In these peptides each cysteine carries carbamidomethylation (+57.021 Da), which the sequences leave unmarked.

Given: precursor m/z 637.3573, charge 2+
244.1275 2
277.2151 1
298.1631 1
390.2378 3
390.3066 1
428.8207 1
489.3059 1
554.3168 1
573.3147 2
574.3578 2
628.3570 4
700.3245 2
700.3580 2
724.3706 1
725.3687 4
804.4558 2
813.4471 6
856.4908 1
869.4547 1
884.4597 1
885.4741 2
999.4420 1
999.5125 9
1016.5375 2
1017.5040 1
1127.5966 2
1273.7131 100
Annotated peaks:
m/z 390.2378: y3
m/z 574.3578: y5
m/z 628.3570: parent-H2O^2
m/z 700.3580: b6
m/z 804.4558: y7
m/z 813.4471: b7
m/z 999.5125: b9
m/z 1127.5966: b10
m/z 1273.7131: parent
Top hit: ARLETEIADKK
Certainty: 99%
Modified residues: none
Calculated monoisotopic mass: 1272.7038 Da
Error: -2.9 ppm
Intensity explained: 82%
Bond coverage: 6 of 10
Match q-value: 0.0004
Measured neutral mass: 1272.700 Da
Order taken from the database: A1-E4, T5-E6

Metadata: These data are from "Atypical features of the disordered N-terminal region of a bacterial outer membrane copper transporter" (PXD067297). The material is from Caulobacter vibrioides NA1000. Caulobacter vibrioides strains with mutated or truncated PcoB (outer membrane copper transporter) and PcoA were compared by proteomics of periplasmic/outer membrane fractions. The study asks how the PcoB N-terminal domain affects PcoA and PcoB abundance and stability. Experimental condition: strain: NA1000; medium: PYE. Digestion protease: trypsin. Recorded on timsTOF Pro.